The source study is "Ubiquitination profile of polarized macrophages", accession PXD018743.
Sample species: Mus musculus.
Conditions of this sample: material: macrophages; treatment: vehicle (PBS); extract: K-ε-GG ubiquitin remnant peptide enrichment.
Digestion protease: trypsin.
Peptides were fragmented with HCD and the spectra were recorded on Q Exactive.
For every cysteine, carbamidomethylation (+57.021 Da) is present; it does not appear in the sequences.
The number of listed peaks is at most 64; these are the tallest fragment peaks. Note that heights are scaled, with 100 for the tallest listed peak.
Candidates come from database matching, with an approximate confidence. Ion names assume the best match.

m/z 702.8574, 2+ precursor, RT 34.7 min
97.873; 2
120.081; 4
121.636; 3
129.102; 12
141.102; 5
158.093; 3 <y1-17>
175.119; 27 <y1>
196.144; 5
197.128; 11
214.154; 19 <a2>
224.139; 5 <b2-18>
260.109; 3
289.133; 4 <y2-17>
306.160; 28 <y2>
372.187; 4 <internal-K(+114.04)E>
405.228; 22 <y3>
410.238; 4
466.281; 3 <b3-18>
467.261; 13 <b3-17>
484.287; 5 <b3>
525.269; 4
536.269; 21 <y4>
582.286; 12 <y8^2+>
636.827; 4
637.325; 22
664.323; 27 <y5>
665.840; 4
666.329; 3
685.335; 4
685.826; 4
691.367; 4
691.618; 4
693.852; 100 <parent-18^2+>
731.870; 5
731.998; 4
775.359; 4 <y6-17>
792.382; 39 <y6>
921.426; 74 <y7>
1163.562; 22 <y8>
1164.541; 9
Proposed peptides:
  QLK(+114.04)EQQMVMR	99%
Modifications: a diglycine remnant of ubiquitin on K3
Elemental formula: C57H101N19O18S2
Calculated mass: 1403.7013 Da
Explained intensity: 78%
Residues whose order the peaks leave open: Q1-L2